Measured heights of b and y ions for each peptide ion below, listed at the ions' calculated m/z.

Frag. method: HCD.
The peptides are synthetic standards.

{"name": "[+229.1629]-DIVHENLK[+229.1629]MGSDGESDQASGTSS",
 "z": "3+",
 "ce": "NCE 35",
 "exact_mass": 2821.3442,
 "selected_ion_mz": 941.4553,
 "MZ": [106.050, 193.082, 294.130, 345.197, 347.708, 412.229, 458.281, 469.251, 525.793, 557.350, 694.409, 704.422, 769.942, 798.453, 823.451, 841.969, 899.482, 927.993, 937.494, 992.514, 1036.030, 1050.578, 1093.544, 1157.573, 1193.091],
 "intensity": [6, 33, 6, 91, 36, 27, 67, 48, 15, 91, 36, 97, 42, 21, 18, 18, 100, 9, 18, 30, 12, 9, 76, 27, 12],
 "label": ["y1+", "y2+", "y3+", "b1+", "b4++", "b5++", "b2+", "b6++", "b7++", "b3+", "b4+", "b8++", "b9++", "b10++", "b5+", "b11++", "b12++", "b13++", "b6+", "b14++", "b15++", "b7+", "b16++", "b17++", "b18++"]}

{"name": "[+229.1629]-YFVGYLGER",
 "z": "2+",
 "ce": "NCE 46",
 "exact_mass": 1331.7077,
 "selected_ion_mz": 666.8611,
 "MZ": [175.119, 304.162, 361.183, 393.234, 474.267, 540.302, 637.330, 639.370, 694.352, 696.392, 793.420, 859.455, 940.489],
 "intensity": [100, 36, 10, 88, 8, 78, 5, 32, 11, 75, 8, 13, 11],
 "label": ["y1+", "y2+", "y3+", "b1+", "y4+", "b2+", "y5+", "b3+", "y6+", "b4+", "y7+", "b5+", "y8+"]}

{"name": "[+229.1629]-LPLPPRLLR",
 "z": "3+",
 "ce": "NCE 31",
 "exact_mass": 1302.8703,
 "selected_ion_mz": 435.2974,
 "MZ": [175.119, 288.203, 327.724, 343.254, 376.250, 401.287, 432.793, 440.307, 452.303, 481.319, 508.845, 553.391, 565.387, 654.441, 751.494, 961.631],
 "intensity": [35, 2, 4, 100, 28, 10, 2, 11, 13, 96, 7, 86, 20, 7, 14, 5],
 "label": ["y1+", "y2+", "y5++", "b1+", "y6++", "y3+", "y7++", "b2+", "b6++", "y8++", "b7++", "b3+", "b8++", "y5+", "y6+", "y8+"]}

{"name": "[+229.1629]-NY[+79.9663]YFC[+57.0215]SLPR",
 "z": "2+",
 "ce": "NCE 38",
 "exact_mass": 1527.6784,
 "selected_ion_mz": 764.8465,
 "MZ": [175.119, 272.172, 344.213, 385.256, 472.288, 587.243, 632.318, 750.306, 779.387, 897.375, 942.450, 1057.405, 1144.437, 1185.480, 1257.521, 1354.574],
 "intensity": [47, 100, 46, 23, 22, 36, 22, 67, 17, 42, 26, 20, 15, 13, 6, 15],
 "label": ["y1+", "y2+", "b1+", "y3+", "y4+", "b2+", "y5+", "b3+", "y6+", "b4+", "y7+", "b5+", "b6+", "y8+", "b7+", "b8+"]}

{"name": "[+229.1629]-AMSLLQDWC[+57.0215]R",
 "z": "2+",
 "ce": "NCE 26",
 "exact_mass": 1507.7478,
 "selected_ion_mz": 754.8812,
 "MZ": [175.119, 301.207, 432.248, 519.280, 521.229, 632.364, 745.448, 764.314, 873.507, 877.398, 988.534, 990.483, 1077.515, 1174.613, 1208.555, 1334.643],
 "intensity": [16, 21, 16, 11, 100, 16, 21, 11, 11, 11, 95, 5, 11, 11, 16, 5],
 "label": ["y1+", "b1+", "b2+", "b3+", "y3+", "b4+", "b5+", "y5+", "b6+", "y6+", "b7+", "y7+", "y8+", "b8+", "y9+", "b9+"]}

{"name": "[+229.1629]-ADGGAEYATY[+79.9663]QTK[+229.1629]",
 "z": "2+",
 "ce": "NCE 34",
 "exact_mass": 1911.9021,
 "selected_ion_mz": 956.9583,
 "MZ": [301.207, 376.276, 416.234, 473.256, 477.323, 530.277, 601.314, 605.382, 730.357, 848.412, 893.420, 949.459, 964.457, 1020.496, 1065.505, 1183.560, 1312.602, 1383.640, 1440.661, 1497.682],
 "intensity": [25, 42, 100, 11, 26, 12, 17, 14, 32, 8, 19, 15, 13, 12, 5, 7, 1, 1, 1, 5],
 "label": ["b1+", "y1+", "b2+", "b3+", "y2+", "b4+", "b5+", "y3+", "b6+", "y4+", "b7+", "y5+", "b8+", "y6+", "b9+", "y7+", "y8+", "y9+", "y10+", "y11+"]}

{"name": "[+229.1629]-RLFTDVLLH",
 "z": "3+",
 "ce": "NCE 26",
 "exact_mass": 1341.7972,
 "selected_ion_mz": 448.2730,
 "MZ": [156.077, 269.161, 374.239, 382.245, 431.753, 481.287, 537.829, 594.371, 596.340, 697.388, 862.498, 961.567, 1074.651],
 "intensity": [69, 7, 1, 2, 40, 37, 100, 61, 2, 1, 4, 11, 19],
 "label": ["y1+", "y2+", "b4++", "y3+", "b5++", "b6++", "b7++", "b8++", "y5+", "y6+", "b5+", "b6+", "b7+"]}

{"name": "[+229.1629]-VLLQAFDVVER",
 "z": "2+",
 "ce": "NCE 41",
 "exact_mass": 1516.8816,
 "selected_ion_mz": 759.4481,
 "MZ": [175.119, 304.162, 329.239, 403.230, 442.323, 502.298, 555.407, 617.325, 683.465, 754.502, 764.394, 835.431, 901.571, 963.489, 1016.598, 1076.573, 1115.666, 1189.658, 1214.735],
 "intensity": [92, 11, 96, 11, 73, 100, 46, 8, 39, 24, 6, 12, 4, 10, 34, 14, 4, 22, 1],
 "label": ["y1+", "y2+", "b1+", "y3+", "b2+", "y4+", "b3+", "y5+", "b4+", "b5+", "y6+", "y7+", "b6+", "y8+", "b7+", "y9+", "b8+", "y10+", "b9+"]}

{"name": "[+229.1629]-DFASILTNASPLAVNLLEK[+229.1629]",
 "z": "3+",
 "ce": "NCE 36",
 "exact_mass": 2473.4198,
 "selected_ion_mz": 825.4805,
 "MZ": [345.197, 376.276, 492.266, 505.318, 563.303, 618.402, 650.335, 731.486, 763.419, 845.529, 876.503, 944.598, 977.551, 1015.635, 1091.593, 1162.631, 1225.772, 1249.663, 1312.804],
 "intensity": [9, 100, 10, 84, 19, 80, 69, 33, 99, 58, 58, 30, 22, 20, 14, 12, 27, 24, 12],
 "label": ["b1+", "y1+", "b2+", "y2+", "b3+", "y3+", "b4+", "y4+", "b5+", "y5+", "b6+", "y6+", "b7+", "y7+", "b8+", "b9+", "y9+", "b10+", "y10+"]}

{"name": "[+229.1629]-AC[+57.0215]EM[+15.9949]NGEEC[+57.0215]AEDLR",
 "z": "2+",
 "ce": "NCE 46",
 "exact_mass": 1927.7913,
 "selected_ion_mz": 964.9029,
 "MZ": [175.119, 288.203, 301.207, 403.230, 461.238, 590.281, 603.310, 763.340, 892.383, 1078.447, 1192.490],
 "intensity": [45, 100, 22, 5, 18, 18, 4, 5, 3, 2, 1],
 "label": ["y1+", "y2+", "b1+", "y3+", "b2+", "b3+", "y5+", "y6+", "y7+", "y9+", "y10+"]}

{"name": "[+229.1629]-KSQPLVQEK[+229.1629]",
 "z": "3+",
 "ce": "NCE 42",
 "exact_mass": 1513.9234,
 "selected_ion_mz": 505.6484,
 "MZ": [335.708, 376.276, 445.297, 505.318, 573.356, 633.377, 732.445, 783.493],
 "intensity": [4, 29, 13, 100, 41, 16, 12, 3],
 "label": ["b4++", "y1+", "b2+", "y2+", "b3+", "y3+", "y4+", "b5+"]}